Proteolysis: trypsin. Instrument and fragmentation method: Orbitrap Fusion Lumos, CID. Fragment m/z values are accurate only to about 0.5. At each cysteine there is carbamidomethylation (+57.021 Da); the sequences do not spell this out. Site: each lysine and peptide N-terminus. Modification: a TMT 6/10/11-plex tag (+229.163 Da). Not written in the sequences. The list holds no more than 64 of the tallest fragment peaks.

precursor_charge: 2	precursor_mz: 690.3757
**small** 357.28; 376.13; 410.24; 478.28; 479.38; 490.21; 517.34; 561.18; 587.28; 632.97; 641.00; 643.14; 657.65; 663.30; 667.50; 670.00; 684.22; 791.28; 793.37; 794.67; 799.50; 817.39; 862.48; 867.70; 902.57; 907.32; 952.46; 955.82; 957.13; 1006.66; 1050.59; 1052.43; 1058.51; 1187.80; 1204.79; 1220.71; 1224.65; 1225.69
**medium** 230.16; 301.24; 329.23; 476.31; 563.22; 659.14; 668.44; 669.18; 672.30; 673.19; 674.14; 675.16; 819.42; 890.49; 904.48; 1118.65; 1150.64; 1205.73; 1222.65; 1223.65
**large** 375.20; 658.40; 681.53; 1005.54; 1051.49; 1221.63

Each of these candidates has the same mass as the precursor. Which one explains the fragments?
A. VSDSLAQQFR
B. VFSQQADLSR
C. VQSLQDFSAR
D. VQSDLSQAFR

(B)
Match counts for b and y ions: 4 for A, 14 for B, 4 for C and 5 for D.

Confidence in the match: near certain
Peaks accounted for: b7 1005.54; y9 1051.49; y3 375.20; precursor-H2O++ 681.53; b1 329.23; y8 904.48; b2 476.31; b9 1205.73; y6-NH3 672.30; b8 1118.65; b6 890.49; a1 301.24; b5 819.42; b3 563.22; y7 817.39; y3 M+1 376.13; a6 862.48; y3-H2O 357.28; y4 490.21; y9 M+1 1052.43; y7-H2O 799.50; b7 M+1 1006.66